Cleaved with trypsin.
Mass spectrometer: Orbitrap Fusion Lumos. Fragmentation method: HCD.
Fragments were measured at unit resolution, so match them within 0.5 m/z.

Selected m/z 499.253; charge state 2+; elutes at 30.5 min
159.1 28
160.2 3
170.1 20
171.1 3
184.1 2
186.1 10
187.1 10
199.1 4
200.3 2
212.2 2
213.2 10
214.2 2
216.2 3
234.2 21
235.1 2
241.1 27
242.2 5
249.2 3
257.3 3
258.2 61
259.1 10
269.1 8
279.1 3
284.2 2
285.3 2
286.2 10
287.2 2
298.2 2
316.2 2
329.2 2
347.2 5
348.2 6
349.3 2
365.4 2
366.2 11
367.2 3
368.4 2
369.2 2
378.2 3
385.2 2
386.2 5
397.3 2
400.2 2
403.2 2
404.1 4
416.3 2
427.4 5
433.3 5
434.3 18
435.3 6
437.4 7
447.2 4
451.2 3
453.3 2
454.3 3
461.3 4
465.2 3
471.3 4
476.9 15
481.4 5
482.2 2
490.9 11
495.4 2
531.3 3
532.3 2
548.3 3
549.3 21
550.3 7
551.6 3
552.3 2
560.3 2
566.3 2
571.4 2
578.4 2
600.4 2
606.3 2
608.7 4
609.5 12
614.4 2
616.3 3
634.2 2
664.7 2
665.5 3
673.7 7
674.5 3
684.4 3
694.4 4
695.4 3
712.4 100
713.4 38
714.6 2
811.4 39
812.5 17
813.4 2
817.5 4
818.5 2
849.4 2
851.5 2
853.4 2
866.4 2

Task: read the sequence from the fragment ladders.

The precursor has m/z 499.253 and charge 2+, which gives a neutral mass of 996.491 Da.

Take water plus a proton (19.018) as the start and read the y series from the C-terminus:
y2 234.2: +215.2 = a gap (could be K/Q + S, or N + T, in either order)
y3 347.2: +113.0 = L/I
y4 434.3: +87.1 = S
y5 549.3: +115.0 = D
y6 712.4: +163.1 = Y
y7 811.4: +99.0 = V
The last y ion falls 186.1 short of MH+, which corresponds to W

b series (read from the N-terminus; start 1.007, a proton):
b2 286.2: +285.2 = a gap (could be E + R, or V + W, in either order)
b ion 851.5: +565.3 = unidentified residues
From the end of the b ladder to the whole peptide (MH+, less water): 128.0 = K/Q

The complement of y 234.2 lies 87.2 from b 851.5: S

This spectrum was matched to WVYDSISK, which has a computed mass of 996.492 Da. Note that the steps do not separate L from I or K from Q.

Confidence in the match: 0.99
Peak assignments: 216.2 (y2-H2O); 234.2 (y2); 258.2 (a2); 269.1 (b2-NH3); 286.2 (b2); 347.2 (y3); 434.3 (y4); 435.3 (y4 isotope); 531.3 (y5-H2O); 549.3 (y5); 550.3 (y5 isotope); 694.4 (y6-H2O); 712.4 (y6); 713.4 (y6 isotope); 811.4 (y7); 812.5 (y7 isotope); 851.5 (b7)